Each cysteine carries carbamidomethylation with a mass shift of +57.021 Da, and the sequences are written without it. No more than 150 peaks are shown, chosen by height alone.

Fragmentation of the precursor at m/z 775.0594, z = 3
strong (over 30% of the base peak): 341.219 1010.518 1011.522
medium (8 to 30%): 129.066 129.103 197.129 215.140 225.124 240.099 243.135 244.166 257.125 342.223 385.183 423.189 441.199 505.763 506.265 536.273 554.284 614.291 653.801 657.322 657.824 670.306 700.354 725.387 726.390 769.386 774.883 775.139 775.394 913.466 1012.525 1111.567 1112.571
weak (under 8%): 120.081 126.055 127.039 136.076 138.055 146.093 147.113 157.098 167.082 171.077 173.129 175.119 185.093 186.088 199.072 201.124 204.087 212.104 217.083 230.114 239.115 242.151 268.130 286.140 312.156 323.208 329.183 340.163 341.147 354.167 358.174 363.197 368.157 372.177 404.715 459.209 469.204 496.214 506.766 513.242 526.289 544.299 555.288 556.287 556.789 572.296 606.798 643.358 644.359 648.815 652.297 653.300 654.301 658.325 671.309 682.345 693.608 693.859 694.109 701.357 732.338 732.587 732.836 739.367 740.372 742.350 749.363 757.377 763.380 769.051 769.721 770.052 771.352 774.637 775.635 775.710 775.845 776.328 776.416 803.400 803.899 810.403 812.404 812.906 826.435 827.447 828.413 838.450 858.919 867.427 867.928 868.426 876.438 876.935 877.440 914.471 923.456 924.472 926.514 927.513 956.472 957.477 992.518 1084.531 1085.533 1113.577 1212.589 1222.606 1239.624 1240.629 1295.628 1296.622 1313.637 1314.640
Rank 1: ELESLQGAQQQTPSTPSAEPPK, 0.99
Calculated monoisotopic mass: 2322.1339 Da
Matched intensity: 69%
Protein match: KETTIN (Bmkettin, Q8T103)
Organism: Bombyx mori
Fragment assignments:
* 129.066 = GA internal
* 129.103 = y1-H2O
* 147.113 = y1
* 157.098 = PS-CO internal
* 167.082 = PS-H2O internal
* 173.129 = SL-CO internal
* 185.093 = PS internal
* 186.088 = QG internal
* 199.072 = ES-H2O internal
* 201.124 = SL internal
* 212.104 = QT-H2O internal
* 215.140 = a2
* 217.083 = ES internal
* 225.124 = b2-H2O
* 230.114 = QT internal
* 242.151 = LQ internal
* 243.135 = b2
* 244.166 = y2
* 257.125 = QQ internal
* 268.130 = TPS-H2O internal
* 286.140 = TPS internal
* 323.208 = y3-H2O
* 329.183 = SLQ internal
* 340.163 = QQT-H2O internal
* 341.219 = y3
* 342.223 = y3 isotope
* 354.167 = b3-H2O
* 358.174 = QQT internal
* 363.197 = y7++
* 372.177 = b3
* 385.183 = QQQ internal
* 404.715 = y8-H2O++
* 441.199 = b4-H2O
* 459.209 = b4
* 505.763 = y10++
* 506.265 = y10++ isotope
* 506.766 = y10++ 2nd isotope
* 544.299 = a5
* 554.284 = b5-H2O
* 555.288 = b5-H2O isotope
* 556.287 = y11++
* 556.789 = y11++ isotope
* 572.296 = b5
* 682.345 = b6-H2O
* 700.354 = b6
* 701.357 = b6 isotope
* 725.387 = y7
* 726.390 = y7 isotope
* 739.367 = b7-H2O
* 740.372 = b7-H2O isotope
* 757.377 = b7
* 769.051 = parent-H2O+++
* 769.386 = parent-NH3+++
* 769.721 = parent-NH3+++ isotope
* 770.052 = parent-NH3+++ 2nd isotope
* 803.400 = y16-H2O++
* 803.899 = y16-NH3++
* 810.403 = b8-H2O
* 812.404 = y16++
* 812.906 = y16++ isotope
* 826.435 = y8
* 828.413 = b8
* 867.427 = y17-H2O++
* 867.928 = y17-H2O++ isotope
* 868.426 = y17-H2O++ 2nd isotope
* 876.438 = y17++
* 876.935 = y17++ isotope
* 877.440 = y17++ 2nd isotope
* 913.466 = y9
* 914.471 = y9 isotope
* 956.472 = b9
* 957.477 = b9 isotope
* 1010.518 = y10
* 1011.522 = y10 isotope
* 1012.525 = y10 2nd isotope
* 1084.531 = b10
* 1085.533 = b10 isotope
* 1111.567 = y11
* 1112.571 = y11 isotope
* 1113.577 = y11 2nd isotope
* 1212.589 = b11
* 1222.606 = y12-NH3
* 1239.624 = y12
* 1240.629 = y12 isotope
* 1295.628 = b12-H2O
* 1296.622 = b12-NH3
* 1313.637 = b12
* 1314.640 = b12 isotope

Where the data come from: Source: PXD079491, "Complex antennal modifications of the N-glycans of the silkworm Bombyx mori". Biological source: Bombyx mori. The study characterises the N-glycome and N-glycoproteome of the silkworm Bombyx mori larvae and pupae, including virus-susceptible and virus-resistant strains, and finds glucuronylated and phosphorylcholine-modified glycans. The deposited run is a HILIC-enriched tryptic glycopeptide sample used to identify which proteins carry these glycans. Conditions of this sample: extract: HILIC glycopeptide enrichment, trypsin in-solution digest. The peptides come from proteins digested with trypsin. Instrument: Q Exactive HF (fragmentation by HCD).